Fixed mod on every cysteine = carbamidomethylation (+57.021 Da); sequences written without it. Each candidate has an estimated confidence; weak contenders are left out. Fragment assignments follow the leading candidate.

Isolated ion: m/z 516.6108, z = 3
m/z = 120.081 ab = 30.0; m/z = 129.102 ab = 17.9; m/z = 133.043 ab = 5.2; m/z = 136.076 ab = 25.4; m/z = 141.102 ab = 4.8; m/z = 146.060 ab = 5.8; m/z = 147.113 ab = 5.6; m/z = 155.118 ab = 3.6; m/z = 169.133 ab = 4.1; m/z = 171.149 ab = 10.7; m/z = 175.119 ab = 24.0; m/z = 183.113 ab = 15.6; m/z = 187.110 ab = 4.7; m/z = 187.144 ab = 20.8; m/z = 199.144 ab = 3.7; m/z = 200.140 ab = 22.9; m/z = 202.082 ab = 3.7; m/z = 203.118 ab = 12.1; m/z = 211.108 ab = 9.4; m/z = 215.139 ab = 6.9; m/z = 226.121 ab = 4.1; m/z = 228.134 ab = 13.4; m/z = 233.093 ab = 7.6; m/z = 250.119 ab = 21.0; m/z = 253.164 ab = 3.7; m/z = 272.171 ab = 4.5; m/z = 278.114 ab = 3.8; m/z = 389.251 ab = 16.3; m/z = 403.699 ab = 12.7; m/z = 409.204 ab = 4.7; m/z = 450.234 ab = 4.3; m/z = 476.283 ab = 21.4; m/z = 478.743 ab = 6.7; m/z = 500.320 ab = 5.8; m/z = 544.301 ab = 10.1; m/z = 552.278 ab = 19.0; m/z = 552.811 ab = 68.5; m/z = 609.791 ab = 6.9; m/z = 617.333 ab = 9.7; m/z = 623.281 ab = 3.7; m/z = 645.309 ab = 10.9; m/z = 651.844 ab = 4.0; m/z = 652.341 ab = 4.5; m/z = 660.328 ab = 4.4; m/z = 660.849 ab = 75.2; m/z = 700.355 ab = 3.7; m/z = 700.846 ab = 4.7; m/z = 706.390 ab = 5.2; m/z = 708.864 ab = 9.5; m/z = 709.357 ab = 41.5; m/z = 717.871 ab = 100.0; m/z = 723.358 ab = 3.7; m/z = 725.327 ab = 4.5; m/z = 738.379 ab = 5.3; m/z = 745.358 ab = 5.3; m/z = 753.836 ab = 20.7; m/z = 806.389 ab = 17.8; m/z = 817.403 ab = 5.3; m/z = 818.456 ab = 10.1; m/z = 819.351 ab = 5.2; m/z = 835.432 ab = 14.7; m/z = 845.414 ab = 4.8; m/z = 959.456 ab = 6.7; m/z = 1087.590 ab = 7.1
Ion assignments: {"175.119": "y1 +R", "389.251": "y3 +TI", "476.283": "y4 +S", "738.379": "y6 +FD", "552.811": "y9²⁺ +PLR", "617.333": "y10²⁺ +E", "660.849": "y11²⁺ +S", "717.871": "y12²⁺ +N", "228.134": "b2 +IN", "1087.590": "y9-NH3", "544.301": "y9-NH3²⁺", "651.844": "y11-H2O²⁺", "652.341": "y11-NH3²⁺", "708.864": "y12-H2O²⁺", "709.357": "y12-NH3²⁺", "211.108": "b2-NH3", "200.140": "a2", "187.144": "int. TI-CO", "202.082": "int. NS", "215.139": "int. TI", "120.081": "imm(F)"}
Proposed peptides:
#1 INSEPLRFDSTIR [confident, 99%]
Modified residues: none | Formula: C67H110N20O22 | Monoisotopic mass: 1546.8104 Da | Precursor error: +0.1 ppm | Bond coverage: 8 of 12 | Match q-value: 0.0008 | Protein: Apolipoprotein Ba (apoba, A0A8C4DSJ0) | Residues: 1865-1877 | Neutral mass: 1546.811 Da | Order not shown by the fragments: P5-R7, F8-D9, T11-I12

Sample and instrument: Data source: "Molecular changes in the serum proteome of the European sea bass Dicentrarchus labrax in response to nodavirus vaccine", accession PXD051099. The sample was prepared from Dicentrarchus labrax. Experimental condition: material: blood serum. The digesting enzyme was trypsin. The data come from Orbitrap Exploris 480.